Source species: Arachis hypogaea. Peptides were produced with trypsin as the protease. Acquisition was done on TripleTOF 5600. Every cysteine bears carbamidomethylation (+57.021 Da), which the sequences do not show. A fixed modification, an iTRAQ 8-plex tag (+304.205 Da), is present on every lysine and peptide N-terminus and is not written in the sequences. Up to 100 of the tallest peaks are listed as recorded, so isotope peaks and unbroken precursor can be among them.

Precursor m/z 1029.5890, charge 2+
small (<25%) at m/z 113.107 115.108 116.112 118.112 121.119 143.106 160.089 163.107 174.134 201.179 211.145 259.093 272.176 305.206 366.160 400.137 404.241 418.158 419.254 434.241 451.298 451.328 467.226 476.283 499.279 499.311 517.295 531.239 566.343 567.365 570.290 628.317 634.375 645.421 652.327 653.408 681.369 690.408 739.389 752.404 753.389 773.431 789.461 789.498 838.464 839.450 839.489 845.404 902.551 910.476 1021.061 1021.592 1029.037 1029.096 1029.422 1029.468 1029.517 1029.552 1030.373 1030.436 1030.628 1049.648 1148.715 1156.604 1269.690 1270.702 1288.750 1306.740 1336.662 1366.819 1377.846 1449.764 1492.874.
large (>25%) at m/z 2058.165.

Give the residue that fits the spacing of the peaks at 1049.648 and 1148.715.
The observed gap, 99.067, agrees with the residue mass of valine (V), 99.068.

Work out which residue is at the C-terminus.
K = lysine.

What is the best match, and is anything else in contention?
GNTLVLFVASAN[+0.9840]DK
Confidence: 0.98

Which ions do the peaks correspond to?
113.11 = reporter ion, 115.11 = reporter ion, 116.11 = reporter ion, 118.11 = reporter ion, 121.12 = reporter ion, 476.28 = b2, 566.34 = y2, 570.29 = y8-NH3^2, 681.37 = y3, 690.41 = b4, 752.40 = y4, 789.46 = b5, 839.45 = y5, 902.55 = b6, 910.48 = y6, 1021.06 = prec-NH3^2, 1049.65 = b7, 1148.72 = b8, 1156.60 = y8, 1269.69 = y9, 1288.75 = b10-H2O, 1306.74 = b10, 2058.17 = prec

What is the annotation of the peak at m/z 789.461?
At m/z 789.461 the ion is b5, which denotes the first 5 residues (GNTLV), charge 1+.

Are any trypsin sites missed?
Zero.

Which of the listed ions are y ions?
y2, y3, y4, y5, y6, y8 and y9.

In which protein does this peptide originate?
PsbP C-terminal domain-containing protein (Ahy_A10g047382, A0A445B2D4), residues 225 to 238.